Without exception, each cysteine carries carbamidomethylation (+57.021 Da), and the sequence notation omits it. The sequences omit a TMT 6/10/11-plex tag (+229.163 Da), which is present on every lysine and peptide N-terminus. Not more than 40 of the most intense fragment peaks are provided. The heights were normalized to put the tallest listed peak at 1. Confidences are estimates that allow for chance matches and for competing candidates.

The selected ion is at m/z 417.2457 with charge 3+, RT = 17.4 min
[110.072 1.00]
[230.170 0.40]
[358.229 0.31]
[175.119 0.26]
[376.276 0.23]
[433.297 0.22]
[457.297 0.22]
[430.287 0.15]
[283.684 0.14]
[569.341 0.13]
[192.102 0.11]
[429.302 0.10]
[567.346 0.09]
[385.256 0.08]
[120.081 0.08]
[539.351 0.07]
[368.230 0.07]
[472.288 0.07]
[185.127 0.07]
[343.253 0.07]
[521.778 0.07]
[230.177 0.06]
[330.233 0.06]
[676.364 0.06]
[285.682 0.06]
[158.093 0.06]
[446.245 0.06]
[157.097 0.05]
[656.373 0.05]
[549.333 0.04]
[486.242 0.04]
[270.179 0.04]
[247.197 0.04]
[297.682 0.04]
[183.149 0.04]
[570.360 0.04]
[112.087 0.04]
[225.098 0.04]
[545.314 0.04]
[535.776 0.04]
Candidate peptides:
1. QVHSPSPLR, probability 99%
Mods: only the fixed ones
Backbone bonds with an ion: 7 of 8
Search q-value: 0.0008
Species: Homo sapiens
Neutral mass: 1248.715 Da
Order taken from the database: P7-L8
Explained peaks: [(110.072, "H immonium"), (112.087, "R-NH3 immonium"), (158.093, "y1-NH3"), (175.119, "y1"), (225.098, "internal HS"), (230.170, "whole tag"), (297.682, "b3++"), (330.233, "a1"), (358.229, "b1"), (368.230, "y3-NH3"), (385.256, "y3"), (429.302, "a2"), (457.297, "b2"), (472.288, "y4"), (569.341, "y5"), (656.373, "y6")]

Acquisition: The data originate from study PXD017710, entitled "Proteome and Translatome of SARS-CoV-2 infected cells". The sample was sourced from Homo sapiens. The sample: run type: fraction series; material: cells; fraction: 7. Proteins were digested with trypsin. MS2 spectra: HCD, acquired on Q Exactive HF.